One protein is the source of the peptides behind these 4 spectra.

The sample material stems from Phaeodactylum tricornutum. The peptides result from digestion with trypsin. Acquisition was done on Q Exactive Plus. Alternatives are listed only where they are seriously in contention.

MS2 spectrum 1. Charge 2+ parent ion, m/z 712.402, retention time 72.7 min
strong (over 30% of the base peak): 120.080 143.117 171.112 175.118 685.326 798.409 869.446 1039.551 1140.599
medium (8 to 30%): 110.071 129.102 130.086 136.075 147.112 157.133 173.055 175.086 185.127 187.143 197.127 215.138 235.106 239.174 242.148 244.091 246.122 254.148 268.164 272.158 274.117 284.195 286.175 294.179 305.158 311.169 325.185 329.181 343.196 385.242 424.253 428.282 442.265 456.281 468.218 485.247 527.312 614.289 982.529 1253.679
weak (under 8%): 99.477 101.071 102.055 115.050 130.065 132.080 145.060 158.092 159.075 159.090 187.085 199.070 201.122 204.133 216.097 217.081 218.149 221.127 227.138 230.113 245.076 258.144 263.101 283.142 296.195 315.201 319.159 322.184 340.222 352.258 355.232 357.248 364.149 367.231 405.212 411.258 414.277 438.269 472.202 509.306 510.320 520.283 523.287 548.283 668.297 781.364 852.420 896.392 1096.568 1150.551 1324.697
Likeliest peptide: VALTGLAIAEYFR
Confidence: near certain
Ion assignments:
171.112: b(2)
869.446: y(7)
1039.551: y(9)
1140.599: y(10)
798.409: y(6)
120.080: F immonium
685.326: y(5)
143.117: a(2)
175.118: y(1)
272.158: internal LTG
982.529: y(8)
485.247: y(3)
215.138: internal LT
343.196: internal ALTG
284.195: b(3)
614.289: y(4)
1253.679: y(11)
187.143: internal LT-CO
254.148: internal LTG-H2O
185.127: internal AL
136.075: Y immonium
157.133: internal AL-CO
442.265: b(5)
424.253: b(5)-H2O
286.175: internal ALT
385.242: b(4)
242.148: internal GLA
305.158: y(2)-NH3
468.218: y(3)-NH3
197.127: internal LT-H2O
268.164: internal ALT-H2O
322.184: y(2)
357.248: a(4)
159.075: internal TG
367.231: b(4)-H2O
364.149: internal AEY
158.092: y(1)-NH3
102.055: E immonium
355.232: internal GLAI
668.297: y(5)-NH3
852.420: y(7)-NH3
520.283: y(9)++

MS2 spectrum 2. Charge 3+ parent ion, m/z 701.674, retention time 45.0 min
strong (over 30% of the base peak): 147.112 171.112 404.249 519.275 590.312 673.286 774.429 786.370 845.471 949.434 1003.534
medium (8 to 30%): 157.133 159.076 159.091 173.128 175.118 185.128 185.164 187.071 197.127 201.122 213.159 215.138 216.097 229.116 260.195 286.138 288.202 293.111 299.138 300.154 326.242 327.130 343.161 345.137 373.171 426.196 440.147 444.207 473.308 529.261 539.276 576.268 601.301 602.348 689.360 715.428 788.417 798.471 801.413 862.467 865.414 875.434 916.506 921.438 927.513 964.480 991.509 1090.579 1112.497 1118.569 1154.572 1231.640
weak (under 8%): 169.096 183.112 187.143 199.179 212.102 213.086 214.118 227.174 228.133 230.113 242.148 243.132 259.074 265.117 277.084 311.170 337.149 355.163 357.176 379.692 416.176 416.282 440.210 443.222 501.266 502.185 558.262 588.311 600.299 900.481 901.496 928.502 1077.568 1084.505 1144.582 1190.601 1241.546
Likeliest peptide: TREGNDLYYEM[Oxidation]IEGGVIK
Confidence: near certain
Ion assignments:
673.286: b(6)
786.370: b(7)
949.434: b(8)
147.112: y(1)
921.438: a(8)
602.348: y(6)
715.428: y(7)
473.308: y(5)
260.195: y(2)
927.513: y(9)-CH4SO
798.471: y(8)-CH4SO
862.467: y(8)
1090.579: y(10)-CH4SO
991.509: y(9)
300.154: internal IEG
343.161: internal NDL
1154.572: y(10)
1112.497: b(9)
440.147: internal YEM[Oxidation]
357.176: internal IEGG
558.262: b(5)
1084.505: a(9)
337.149: b(6)++
214.118: internal GGV
1241.546: b(10)
416.282: y(4)

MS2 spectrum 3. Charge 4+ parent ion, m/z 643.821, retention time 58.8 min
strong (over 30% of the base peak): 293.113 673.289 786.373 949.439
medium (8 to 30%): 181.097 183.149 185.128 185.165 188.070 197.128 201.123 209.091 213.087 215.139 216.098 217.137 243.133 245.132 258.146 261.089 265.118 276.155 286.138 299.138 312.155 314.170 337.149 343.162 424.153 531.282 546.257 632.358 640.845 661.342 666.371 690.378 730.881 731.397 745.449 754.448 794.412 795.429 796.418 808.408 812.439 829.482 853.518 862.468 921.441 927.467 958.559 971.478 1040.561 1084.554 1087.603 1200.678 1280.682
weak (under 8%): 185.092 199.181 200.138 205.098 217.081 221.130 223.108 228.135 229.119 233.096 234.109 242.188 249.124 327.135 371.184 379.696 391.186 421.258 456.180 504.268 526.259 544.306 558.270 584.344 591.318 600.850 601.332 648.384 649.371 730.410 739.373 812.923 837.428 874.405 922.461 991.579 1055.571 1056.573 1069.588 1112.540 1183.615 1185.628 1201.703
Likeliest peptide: TREGNDLYYEMIEGGVIKIDEK
Confidence: near certain
Ion assignments:
673.289: b(6)
786.373: b(7)
949.439: b(8)
958.559: y(9)
1087.603: y(10)
258.146: y(2)-H2O
632.358: y(5)
1084.554: y(19)-H2O++
276.155: y(2)
921.441: a(8)
337.149: b(6)++
745.449: y(6)
424.153: internal YEM
666.371: y(12)++
730.881: y(13)++
343.162: internal NDL
1200.678: y(11)
1069.588: y(10)-H2O
600.850: y(11)++
504.268: y(4)
544.306: y(10)++
456.180: internal YYE
391.186: y(3)
558.270: b(5)

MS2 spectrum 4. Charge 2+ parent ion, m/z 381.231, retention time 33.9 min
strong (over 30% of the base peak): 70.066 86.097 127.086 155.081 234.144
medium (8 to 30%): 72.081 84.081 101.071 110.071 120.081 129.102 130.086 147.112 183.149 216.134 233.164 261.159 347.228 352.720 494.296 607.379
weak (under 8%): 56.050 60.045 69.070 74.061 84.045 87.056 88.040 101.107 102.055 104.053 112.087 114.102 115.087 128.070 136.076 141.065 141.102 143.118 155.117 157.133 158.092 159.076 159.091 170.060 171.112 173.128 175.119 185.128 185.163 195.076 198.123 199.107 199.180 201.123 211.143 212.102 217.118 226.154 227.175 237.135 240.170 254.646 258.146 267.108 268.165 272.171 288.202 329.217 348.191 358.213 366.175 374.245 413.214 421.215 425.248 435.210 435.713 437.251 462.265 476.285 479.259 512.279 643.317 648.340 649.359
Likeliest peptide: GPIFLSK
Confidence: near certain
Ion assignments:
70.066: P immonium
86.097: L/I immonium
127.086: a(2)
155.081: b(2)
234.144: y(2)
494.296: y(4)
261.159: internal IF
129.102: y(1)-H2O
120.081: F immonium
84.081: K-NH3 immonium
147.112: y(1)
347.228: y(3)
183.149: internal PI-CO
233.164: internal IF-CO
607.379: y(5)
216.134: y(2)-H2O
130.086: y(1)-NH3
352.720: y(6)++
211.143: internal PI
240.170: a(3)
268.165: b(3)
201.123: internal LS
374.245: internal IFL
348.191: internal FLS
329.217: y(3)-H2O
358.213: internal PIF
173.128: internal LS-CO
60.045: S immonium
101.107: K immonium
476.285: y(4)-H2O
217.118: y(2)-NH3

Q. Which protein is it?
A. ATP synthase subunit beta (atpB, B7FS46).

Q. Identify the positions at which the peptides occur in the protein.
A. GPIFLSK (123-129), TREGNDLYYEMIEGGVIK (211-228), TREGNDLYYEMIEGGVIKIDEK (211-232), VALTGLAIAEYFR (258-270).

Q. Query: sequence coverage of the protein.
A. 8% of the protein: 42 of 501 residues.